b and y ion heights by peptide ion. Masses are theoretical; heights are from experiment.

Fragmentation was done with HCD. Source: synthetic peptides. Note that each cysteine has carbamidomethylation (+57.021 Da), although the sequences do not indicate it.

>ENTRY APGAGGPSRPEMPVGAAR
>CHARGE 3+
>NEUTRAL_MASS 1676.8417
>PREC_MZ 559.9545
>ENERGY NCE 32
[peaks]
(169.10 78) b2+ / (175.12 35) y1+ / (226.12 132) b3+ / (246.16 3) y2+ / (285.67 28) y6++ / (297.16 45) b4+ / (354.18 8) b5+ / (374.21 22) y4+ / (376.20 7) b9++ / (411.20 9) b6+ /
(464.24 3) y9++ / (473.28 14) y5+ / (489.24 6) b11++ / (542.29 17) y10++ / (554.76 7) b12++ / (570.34 62) y6+ / (585.81 5) y11++ / (634.33 117) y12++ / (662.84 118) y13++ / (681.34 11) b15++ /
(691.35 493) y14++ / (701.38 21) y7+ / (716.85 5) b16++ / (726.87 233) y15++ / (752.37 4) b17++ / (755.38 999) y16++ / (803.91 81) y17++ / (848.44 3) b10+ / (927.47 45) y9+ / (977.48 4) b11+ /
(1108.52 6) b12+

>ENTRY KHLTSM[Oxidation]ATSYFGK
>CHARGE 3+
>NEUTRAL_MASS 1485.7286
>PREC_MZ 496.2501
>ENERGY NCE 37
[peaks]
(147.11 326) y1+ / (204.13 916) y2+ / (266.16 241) b2+ / (284.17 73) b5++ / (301.15 16) y5++ / (351.20 999) y3+ / (357.68 43) b6++ / (379.25 142) b3+ / (393.20 13) b7++ / (443.73 16) b8++ /
(480.29 72) b4+ / (514.27 382) y4+ / (567.32 128) b5+ / (601.30 616) y5+ / (702.35 368) y6+ / (714.36 65) b6+ / (773.38 255) y7+ / (785.40 50) b7+ / (920.42 18) y8+ / (973.48 13) b9+

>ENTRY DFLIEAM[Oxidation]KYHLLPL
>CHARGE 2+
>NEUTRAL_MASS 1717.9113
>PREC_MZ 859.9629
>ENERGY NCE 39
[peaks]
(132.10 9) y1+ / (229.15 999) y2+ / (263.10 919) b2+ / (342.24 58) y3+ / (376.19 400) b3+ / (489.27 55) b4+ / (592.38 16) y5+ / (618.31 28) b5+ / (632.81 31) b10++ / (689.35 54) b11++ /
(689.35 54) b6+ / (802.45 18) y13++ / (836.39 14) b7+ / (964.48 12) b8+ / (1127.54 40) b9+ / (1264.60 5) b10+

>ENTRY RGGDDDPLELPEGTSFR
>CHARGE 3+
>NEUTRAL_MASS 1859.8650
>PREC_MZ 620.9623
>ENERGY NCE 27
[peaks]
(175.12 10) y1+ / (308.62 8) b6++ / (322.19 4) y2+ / (357.15 247) b7++ / (386.18 9) b4+ / (397.20 571) y7++ / (409.22 19) y3+ / (413.69 75) b8++ / (453.74 88) y8++ / (478.21 140) b9++ /
(501.21 23) b5+ / (510.27 17) y4+ / (534.75 22) b10++ / (567.29 133) y5+ / (574.80 4) y10++ / (616.23 330) b6+ / (696.33 99) y6+ / (713.28 166) b7+ / (793.38 999) y7+ / (826.37 193) b8+ /
(906.47 107) y8+ / (955.41 589) b9+ / (1035.51 100) y9+ / (1068.50 226) b10+ / (1148.59 6) y10+

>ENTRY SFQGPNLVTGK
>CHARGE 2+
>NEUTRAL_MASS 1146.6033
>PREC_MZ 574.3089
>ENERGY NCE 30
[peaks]
(147.11 179) y1+ / (204.13 144) y2+ / (235.11 286) b2+ / (305.18 312) y3+ / (363.17 83) b3+ / (364.72 64) y7++ / (404.25 192) y4+ / (420.19 45) b4+ / (457.26 180) y9++ / (517.33 53) y5+ /
(631.38 39) y6+ / (728.43 313) y7+ / (744.37 75) b7+ / (785.45 999) y8+ / (913.51 238) y9+

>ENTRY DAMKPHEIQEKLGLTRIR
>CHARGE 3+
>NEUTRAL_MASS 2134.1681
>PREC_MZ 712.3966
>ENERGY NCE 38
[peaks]
(175.12 769) y1+ / (187.07 255) b2+ / (288.20 173) y2+ / (318.11 27) b3+ / (478.82 124) y8++ / (543.26 41) b5+ / (545.35 47) y4+ / (607.37 89) y10++ / (663.91 229) y11++ / (715.46 126) y6+ /
(728.44 243) y12++ / (796.97 273) y13++ / (828.54 78) y7+ / (845.49 999) y14++ / (909.54 54) y15++ / (956.64 45) y8+

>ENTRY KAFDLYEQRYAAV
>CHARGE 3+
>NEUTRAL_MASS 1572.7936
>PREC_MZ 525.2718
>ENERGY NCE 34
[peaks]
(118.09 999) y1+ / (189.12 415) y2+ / (200.14 111) b2+ / (260.16 19) y3+ / (347.21 109) b3+ / (462.23 357) b4+ / (575.32 649) b5+ / (576.30 559) b9++ / (579.32 135) y5+ / (657.83 310) b10++ /
(693.35 531) b11++ / (707.38 402) y6+ / (728.86 355) b12++ / (738.38 167) b6+ / (836.43 360) y7+ / (867.42 54) b7+ / (995.48 75) b8+ / (999.49 36) y8+

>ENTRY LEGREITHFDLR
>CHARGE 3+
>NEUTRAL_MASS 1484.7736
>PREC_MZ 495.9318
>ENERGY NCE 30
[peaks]
(175.12 201) y1+ / (243.13 92) b2+ / (288.20 979) y2+ / (300.16 165) b3+ / (344.18 268) y5++ / (394.71 91) y6++ / (403.23 193) y3+ / (451.25 378) y7++ / (468.75 235) b8++ / (542.28 113) b9++ /
(550.30 481) y4+ / (585.30 117) b5+ / (599.80 999) b10++ / (622.33 294) y10++ / (686.85 350) y11++ / (687.36 517) y5+ / (698.38 136) b6+ / (788.40 128) y6+ / (799.43 177) b7+